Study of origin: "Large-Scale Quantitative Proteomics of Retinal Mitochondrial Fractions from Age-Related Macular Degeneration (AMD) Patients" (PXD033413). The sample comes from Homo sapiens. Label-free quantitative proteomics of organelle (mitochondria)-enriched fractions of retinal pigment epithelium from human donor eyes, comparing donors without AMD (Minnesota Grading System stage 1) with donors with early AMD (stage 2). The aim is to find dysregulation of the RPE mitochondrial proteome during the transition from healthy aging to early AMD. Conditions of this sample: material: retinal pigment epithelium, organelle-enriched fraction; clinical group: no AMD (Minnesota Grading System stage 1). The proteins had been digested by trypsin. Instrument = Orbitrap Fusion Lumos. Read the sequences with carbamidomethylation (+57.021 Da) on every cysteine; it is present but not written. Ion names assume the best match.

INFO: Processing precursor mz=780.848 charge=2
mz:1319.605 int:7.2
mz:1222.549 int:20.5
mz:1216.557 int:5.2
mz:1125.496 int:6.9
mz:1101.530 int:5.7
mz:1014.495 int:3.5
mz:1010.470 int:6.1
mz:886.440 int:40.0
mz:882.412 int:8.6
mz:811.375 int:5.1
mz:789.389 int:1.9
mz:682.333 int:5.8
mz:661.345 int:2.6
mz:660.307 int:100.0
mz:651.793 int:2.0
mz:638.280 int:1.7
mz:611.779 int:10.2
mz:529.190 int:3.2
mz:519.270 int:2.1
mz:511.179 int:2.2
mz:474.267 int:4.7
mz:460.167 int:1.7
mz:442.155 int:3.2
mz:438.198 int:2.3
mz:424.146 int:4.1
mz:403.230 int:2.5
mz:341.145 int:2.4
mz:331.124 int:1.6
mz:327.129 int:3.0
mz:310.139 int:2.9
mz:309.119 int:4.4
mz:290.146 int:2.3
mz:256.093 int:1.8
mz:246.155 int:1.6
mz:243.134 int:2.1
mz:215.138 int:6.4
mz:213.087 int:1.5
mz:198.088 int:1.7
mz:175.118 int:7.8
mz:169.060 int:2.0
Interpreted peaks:
y1 175.118
y2 290.146
y3 403.230
y4 474.267
y6 789.389
y7 886.440
y8 1014.495
y9 1101.530
y10 1216.557
b5 460.167
b2-H2O 169.060
b4-H2O 327.129
b5-H2O 442.155
b6-H2O 529.190
int(DSQ) 331.124
Candidates, best first: {"EGGTDSQPEWALDR": "secure"}
Modifications: none
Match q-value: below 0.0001
From protein: Transmembrane prolyl 4-hydroxylase (P4HTM, Q9NXG6)
Precursor neutral mass: 1559.681 Da
Probably mixed in: ELPPDQAEYCIAR (2+), giving b2 243.134, y2 246.155, y4 519.270, y5 682.333, y6 811.375, y7 882.412, y8 1010.470, y9 1125.496, y10 1222.549, y11 1319.605